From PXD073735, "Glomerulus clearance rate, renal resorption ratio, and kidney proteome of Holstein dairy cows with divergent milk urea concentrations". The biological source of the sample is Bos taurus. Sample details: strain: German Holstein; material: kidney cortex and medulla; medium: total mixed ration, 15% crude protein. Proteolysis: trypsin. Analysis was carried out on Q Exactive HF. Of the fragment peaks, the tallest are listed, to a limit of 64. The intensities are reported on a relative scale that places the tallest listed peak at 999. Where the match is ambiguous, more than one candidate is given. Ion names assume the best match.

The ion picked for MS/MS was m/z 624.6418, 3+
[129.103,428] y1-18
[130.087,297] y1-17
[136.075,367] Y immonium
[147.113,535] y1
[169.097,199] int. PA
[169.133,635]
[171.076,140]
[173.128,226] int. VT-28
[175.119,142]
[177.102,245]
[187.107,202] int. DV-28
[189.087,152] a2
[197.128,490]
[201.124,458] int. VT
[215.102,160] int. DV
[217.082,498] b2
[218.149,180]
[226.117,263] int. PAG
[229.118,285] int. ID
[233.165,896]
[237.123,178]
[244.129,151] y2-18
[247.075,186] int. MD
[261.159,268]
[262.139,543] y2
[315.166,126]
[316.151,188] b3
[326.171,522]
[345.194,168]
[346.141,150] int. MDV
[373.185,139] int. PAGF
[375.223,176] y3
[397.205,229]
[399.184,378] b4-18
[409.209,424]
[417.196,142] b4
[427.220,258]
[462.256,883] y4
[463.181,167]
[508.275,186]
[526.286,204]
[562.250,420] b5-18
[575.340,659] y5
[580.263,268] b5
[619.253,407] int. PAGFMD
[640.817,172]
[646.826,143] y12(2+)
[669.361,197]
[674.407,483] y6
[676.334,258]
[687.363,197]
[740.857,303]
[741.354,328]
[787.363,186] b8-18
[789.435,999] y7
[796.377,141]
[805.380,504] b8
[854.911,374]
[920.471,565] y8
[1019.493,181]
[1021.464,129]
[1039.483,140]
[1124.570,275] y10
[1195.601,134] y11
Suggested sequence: TDVTYPAGFMDVISIDK - 99%
Mods: none; Calculated monoisotopic mass: 1870.9023 Da; Precursor error: +0.7 ppm; Matched intensity: 60%; Backbone bonds with an ion: 15 of 16; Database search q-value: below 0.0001; Taxon: Bos taurus; Measured neutral mass: 1870.904 Da; Order not fixed by the main ion series: T1-D2